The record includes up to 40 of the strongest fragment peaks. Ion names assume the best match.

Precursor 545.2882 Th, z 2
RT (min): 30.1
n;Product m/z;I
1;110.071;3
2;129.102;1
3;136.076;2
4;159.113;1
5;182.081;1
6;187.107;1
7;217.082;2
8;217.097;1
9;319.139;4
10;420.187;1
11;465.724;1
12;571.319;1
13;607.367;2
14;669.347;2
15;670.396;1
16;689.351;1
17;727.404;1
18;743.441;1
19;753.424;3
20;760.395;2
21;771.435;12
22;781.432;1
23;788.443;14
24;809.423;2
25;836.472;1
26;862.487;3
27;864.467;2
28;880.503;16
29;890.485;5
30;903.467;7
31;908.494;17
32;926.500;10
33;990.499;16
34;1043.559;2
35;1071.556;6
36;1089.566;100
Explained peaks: 182.081 [y(1)]; 319.139 [y(2)]; 420.187 [y(3)]; 788.443 [y(6)]; 903.467 [y(7)]; 990.499 [y(8)]; 187.107 [b(2)]; 571.319 [b(5)]; 771.435 [b(7)]; 908.494 [b(8)]; 753.424 [b(7)-H2O]; 890.485 [b(8)-H2O]; 159.113 [a(2)]; 743.441 [a(7)]; 880.503 [a(8)]; 1089.566 [p]; 110.071 [immonium H]; 136.076 [immonium Y]
First choice: VSDLRVTHY [almost certain, 99%]
Modifications: none
Elemental formula: C48H76N14O15
Calculated mass: 1088.5615 Da
Mass error: +0.4 ppm
Bonds covered: 7 of 8
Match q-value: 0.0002
Protein match: Phosphatidylinositol 4-phosphate 3-kinase C2 domain-containing subunit beta (PIK3C2B, O00750)
Taxon: Homo sapiens
Residues whose order the peaks leave open: L4-R5

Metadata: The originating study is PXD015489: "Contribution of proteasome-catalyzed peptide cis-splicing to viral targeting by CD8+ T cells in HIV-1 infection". The sample derives from Homo sapiens. Conditions of this sample: strain: C8166; material: T cell line cells; treatment: uninfected; extract: HLA class I-bound peptides (W6/32 immunoprecipitation). Digestion enzyme: none used. Recorded on Orbitrap Fusion Lumos.